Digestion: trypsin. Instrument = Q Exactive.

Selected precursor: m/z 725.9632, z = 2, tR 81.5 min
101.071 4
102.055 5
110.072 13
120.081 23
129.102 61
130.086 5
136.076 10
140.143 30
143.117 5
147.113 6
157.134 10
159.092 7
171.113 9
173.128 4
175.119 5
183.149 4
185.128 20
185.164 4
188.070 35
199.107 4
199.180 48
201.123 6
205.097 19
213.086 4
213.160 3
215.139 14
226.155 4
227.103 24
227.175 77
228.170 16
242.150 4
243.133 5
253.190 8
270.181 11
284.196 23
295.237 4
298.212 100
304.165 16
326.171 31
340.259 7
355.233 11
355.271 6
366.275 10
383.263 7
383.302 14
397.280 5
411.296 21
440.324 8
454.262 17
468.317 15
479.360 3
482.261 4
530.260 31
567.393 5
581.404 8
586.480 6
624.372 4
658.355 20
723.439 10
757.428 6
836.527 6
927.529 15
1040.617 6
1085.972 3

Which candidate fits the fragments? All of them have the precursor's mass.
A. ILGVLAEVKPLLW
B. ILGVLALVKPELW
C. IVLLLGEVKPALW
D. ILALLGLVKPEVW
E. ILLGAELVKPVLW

Answer: D

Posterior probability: 0.90
Annotation: {"b3+": 298.212, "b2+": 227.175, "a2+": 199.180, "int(PEV)": 326.171, "y4+": 530.260, "int(PE)": 227.103, "int(LLG)": 284.196, "b4+": 411.296, "int(LA)": 185.128, "y5+": 658.355, "y1+": 205.097, "int(VK)": 228.170, "y2+": 304.165, "y8+": 927.529, "a4+": 383.302, "int(GLV)": 270.181, "int(ALLG)": 355.233, "int(LA-CO)": 157.134, "int(LG)": 171.113, "b6+": 581.404, "int(LGLV)": 383.263, "immonium W": 159.092, "y9+": 1040.617, "y6+": 757.428, "immonium E": 102.055, "int(LLGL)": 397.280, "int(LG-CO)": 143.117, "int(LV-CO)": 185.164, "int(PE-CO)": 199.107, "int(KP)": 226.155, "int(LV)": 213.160}